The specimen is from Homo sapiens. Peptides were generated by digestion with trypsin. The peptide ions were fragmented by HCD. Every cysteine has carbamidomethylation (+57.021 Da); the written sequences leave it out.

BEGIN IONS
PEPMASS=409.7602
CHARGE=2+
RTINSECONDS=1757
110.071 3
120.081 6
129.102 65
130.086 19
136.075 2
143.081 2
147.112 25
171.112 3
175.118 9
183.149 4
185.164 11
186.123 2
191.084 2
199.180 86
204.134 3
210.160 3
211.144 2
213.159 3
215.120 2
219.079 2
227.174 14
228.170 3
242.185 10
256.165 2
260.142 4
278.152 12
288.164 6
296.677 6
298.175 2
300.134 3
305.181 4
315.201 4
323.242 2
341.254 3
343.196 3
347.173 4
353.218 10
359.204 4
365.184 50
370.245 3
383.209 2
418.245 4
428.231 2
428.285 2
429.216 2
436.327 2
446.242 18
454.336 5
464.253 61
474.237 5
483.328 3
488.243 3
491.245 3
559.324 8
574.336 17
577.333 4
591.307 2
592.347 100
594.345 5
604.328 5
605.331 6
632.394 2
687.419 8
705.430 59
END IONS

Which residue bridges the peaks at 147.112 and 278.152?
With a residue mass of 131.040, methionine (M) matches the gap of 131.040.

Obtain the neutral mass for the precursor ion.
Applying (m/z − 1.00728) × 2 yields 817.506 Da.

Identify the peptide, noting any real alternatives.
1. ILKVSMK (high)

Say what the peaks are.
y1-H2O: 129.102
y1-NH3: 130.086
y1: 147.112
int. SM-CO: 191.084
a2: 199.180
int. SM: 219.079
b2: 227.174
int. KV: 228.170
int. LK: 242.185
y2-H2O: 260.142
y2: 278.152
y5-NH3++: 288.164
y5++: 296.677
int. KVS: 315.201
int. LKV: 341.254
y3-H2O: 347.173
y6++: 353.218
y3: 365.184
int. LKVS: 428.285
b4-H2O: 436.327
y4-H2O: 446.242
b4: 454.336
y4: 464.253
y5-H2O: 574.336
y5: 592.347
y6-H2O: 687.419
y6: 705.430

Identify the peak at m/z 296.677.
At m/z 296.677 the ion is y5++, which denotes the last 5 residues (KVSMK), charge 2+.

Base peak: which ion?
m/z 592.347 corresponds to y5, i.e. the last 5 residues (KVSMK), charge 1+.

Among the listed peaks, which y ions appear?
y1, y2, y3, y4, y5 and y6.